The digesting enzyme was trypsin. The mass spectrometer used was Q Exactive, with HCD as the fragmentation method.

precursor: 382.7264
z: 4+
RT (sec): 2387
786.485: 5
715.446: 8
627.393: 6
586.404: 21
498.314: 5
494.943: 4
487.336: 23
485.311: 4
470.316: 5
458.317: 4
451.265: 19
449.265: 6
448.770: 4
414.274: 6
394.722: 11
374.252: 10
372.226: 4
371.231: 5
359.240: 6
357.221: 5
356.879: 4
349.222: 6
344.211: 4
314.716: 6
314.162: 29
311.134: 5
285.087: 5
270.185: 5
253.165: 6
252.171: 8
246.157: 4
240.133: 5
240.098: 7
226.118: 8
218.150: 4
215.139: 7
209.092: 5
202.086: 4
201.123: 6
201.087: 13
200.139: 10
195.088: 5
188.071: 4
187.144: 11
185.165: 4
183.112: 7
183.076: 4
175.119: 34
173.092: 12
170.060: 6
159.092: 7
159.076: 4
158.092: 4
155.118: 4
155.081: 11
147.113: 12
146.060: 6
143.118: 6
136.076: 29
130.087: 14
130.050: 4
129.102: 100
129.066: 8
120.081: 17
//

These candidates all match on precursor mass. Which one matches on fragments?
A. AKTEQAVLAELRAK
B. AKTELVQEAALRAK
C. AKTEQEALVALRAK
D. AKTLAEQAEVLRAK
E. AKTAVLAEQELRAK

AKTLAEQAEVLRAK, listed as D. How many b and y ions does each candidate match? 6 for A, 5 for B, 5 for C, 10 for D and 6 for E.

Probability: 99%
Matched peaks: 129.102 (y(1)-H2O), 130.087 (y(1)-NH3), 147.113 (y(1)), 183.112 (b(2)-NH3), 200.139 (b(2)), 201.123 (y(2)-NH3), 218.150 (y(2)), 349.222 (y(6)-H2O 2+), 357.221 (y(3)-NH3), 374.252 (y(3)), 414.274 (b(4)), 448.770 (y(8)-H2O 2+), 449.265 (y(8)-NH3 2+), 470.316 (y(4)-NH3), 485.311 (b(5)), 487.336 (y(4)), 586.404 (y(5)), 715.446 (y(6)), 786.485 (y(7))